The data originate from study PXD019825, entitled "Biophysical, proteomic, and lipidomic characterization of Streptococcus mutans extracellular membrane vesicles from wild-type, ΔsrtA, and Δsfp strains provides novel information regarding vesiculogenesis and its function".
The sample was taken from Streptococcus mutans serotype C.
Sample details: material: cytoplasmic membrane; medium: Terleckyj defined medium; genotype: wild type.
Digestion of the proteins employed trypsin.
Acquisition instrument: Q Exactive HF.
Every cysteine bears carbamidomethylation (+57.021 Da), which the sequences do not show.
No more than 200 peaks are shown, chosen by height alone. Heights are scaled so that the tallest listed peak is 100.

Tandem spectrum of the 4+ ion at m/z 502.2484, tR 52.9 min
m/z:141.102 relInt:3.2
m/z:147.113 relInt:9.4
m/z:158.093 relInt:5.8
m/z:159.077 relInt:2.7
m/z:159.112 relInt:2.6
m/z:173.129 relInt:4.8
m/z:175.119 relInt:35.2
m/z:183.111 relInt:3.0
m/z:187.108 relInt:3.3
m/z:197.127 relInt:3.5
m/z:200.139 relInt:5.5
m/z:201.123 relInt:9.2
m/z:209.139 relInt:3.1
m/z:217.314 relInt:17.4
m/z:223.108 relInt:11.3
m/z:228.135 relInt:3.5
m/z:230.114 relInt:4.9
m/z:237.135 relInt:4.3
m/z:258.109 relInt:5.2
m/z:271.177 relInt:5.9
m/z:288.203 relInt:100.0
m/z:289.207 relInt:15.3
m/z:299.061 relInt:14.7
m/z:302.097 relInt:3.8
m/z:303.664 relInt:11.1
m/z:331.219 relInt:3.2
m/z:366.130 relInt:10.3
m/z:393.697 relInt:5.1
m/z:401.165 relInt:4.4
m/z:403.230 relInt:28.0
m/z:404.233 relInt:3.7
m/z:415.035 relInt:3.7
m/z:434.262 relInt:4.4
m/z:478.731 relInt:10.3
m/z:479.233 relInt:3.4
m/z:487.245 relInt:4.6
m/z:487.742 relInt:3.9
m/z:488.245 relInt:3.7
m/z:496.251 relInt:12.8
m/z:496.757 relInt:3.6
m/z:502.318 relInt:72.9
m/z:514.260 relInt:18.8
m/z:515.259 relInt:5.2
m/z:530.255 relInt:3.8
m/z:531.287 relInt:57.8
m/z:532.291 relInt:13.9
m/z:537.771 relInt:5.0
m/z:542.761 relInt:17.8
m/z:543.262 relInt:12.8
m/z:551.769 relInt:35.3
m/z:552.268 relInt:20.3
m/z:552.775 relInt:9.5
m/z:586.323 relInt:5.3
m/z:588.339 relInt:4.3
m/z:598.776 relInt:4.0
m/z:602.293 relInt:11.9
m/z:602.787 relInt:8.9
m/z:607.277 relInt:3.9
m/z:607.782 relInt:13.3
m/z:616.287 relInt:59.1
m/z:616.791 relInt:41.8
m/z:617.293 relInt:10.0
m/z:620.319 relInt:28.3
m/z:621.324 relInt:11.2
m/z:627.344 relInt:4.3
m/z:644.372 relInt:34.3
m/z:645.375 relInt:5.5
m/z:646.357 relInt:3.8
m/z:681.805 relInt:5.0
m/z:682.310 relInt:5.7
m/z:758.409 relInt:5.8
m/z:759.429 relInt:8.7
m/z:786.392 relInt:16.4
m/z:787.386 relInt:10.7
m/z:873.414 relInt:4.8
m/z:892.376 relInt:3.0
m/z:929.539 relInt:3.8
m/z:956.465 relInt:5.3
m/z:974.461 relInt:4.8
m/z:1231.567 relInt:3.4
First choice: LTDRYHSTQEMLQDLR 99%
Chemical formula: C84H136N26O29S
Monoisotopic mass: 2004.9687 Da
Share of listed intensity explained: 63%
Bond coverage: 10 of 15
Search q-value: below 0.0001
From protein: Serine/threonine-protein kinase StkP (pknB, A0AAX1K050)
Location: 255-270
Organism: Streptococcus mutans
Fragment matches:
| m/z | ion |
|---|---|
| 288.203 | y2 |
| 616.287 | b10²⁺ |
| 531.287 | y4 |
| 616.791 | b10²⁺ M+1 |
| 551.769 | b9²⁺ |
| 175.119 | y1 |
| 644.372 | y5 |
| 403.230 | y3 |
| 552.268 | b9²⁺ M+1 |
| 514.260 | y4-NH3 |
| 542.761 | b9-H2O²⁺ |
| 786.392 | b6 |
| 289.207 | y2 M+1 |
| 532.291 | y4 M+1 |
| 543.262 | b9-H2O²⁺ M+1 |
| 478.731 | b8-H2O²⁺ |
| 617.293 | b10²⁺ M+2 |
| 552.775 | b9²⁺ M+2 |
| 271.177 | y2-NH3 |
| 158.093 | y1-NH3 |
| 682.310 | b11²⁺ M+1 |
| 645.375 | y5 M+1 |
| 956.465 | b8-H2O |
| 258.109 | int QE |
| 515.259 | y4-NH3 M+1 |
| 393.697 | b6²⁺ |
| 681.805 | b11²⁺ |
| 230.114 | int TQ |
| 974.461 | b8 |
| 873.414 | b7 |
| 627.344 | y5-NH3 |
| 607.277 | b10-H2O²⁺ |
| 404.233 | y3 M+1 |
| 197.127 | b2-H2O |
| 479.233 | b8-H2O²⁺ M+1 |
| 1231.567 | b10 |